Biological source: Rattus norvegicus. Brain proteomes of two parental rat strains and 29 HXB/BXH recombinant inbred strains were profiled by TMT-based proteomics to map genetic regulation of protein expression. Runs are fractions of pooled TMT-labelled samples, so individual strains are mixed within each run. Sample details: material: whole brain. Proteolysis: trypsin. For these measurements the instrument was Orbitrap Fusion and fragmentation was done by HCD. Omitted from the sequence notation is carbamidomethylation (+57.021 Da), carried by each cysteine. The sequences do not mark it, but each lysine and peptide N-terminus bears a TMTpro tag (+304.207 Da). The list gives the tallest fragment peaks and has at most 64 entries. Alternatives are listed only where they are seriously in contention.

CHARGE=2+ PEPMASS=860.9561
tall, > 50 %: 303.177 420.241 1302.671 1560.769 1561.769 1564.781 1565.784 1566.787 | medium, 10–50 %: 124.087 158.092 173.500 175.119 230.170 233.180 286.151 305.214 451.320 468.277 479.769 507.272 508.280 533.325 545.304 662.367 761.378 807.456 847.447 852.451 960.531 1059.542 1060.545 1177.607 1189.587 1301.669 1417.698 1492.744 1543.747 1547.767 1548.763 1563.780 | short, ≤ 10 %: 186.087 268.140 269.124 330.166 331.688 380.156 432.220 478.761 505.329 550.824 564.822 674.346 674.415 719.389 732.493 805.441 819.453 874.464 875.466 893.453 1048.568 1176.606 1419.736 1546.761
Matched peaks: 175.119 y1 +R, 303.177 y2 +Q, 432.220 y3 +E, 545.304 y4 +L, 674.346 y5 +E, 761.378 y6 +S, 874.464 y7 +L, 1059.542 y9 +GQ, 1301.669 y11 +LE, 420.241 b1 +D, 533.325 b2 +L, 662.367 b3 +E, 719.389 b4 +G, 847.447 b5 +Q, 960.531 b6 +L, 1176.606 b8 +SE, 158.092 y1-NH3, 286.151 y2-NH3, 505.329 a2, 819.453 a5, 330.166 LSE internal, 305.214 cleaved tag
Match: DLEGQLSELEQR
Confidence in the match: confident
Formula: C66[13C]7H122N18[15N]2O27
Theoretical neutral mass: 1719.8964 Da
Mass error: +0.7 ppm
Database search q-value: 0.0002
Source protein: Homer protein homolog 1 (Homer1, Q9Z214)
Protein positions: 312-323
Protein's organism: Rattus norvegicus
Precursor neutral mass: 1719.898 Da
Order not fixed by the main ion series: none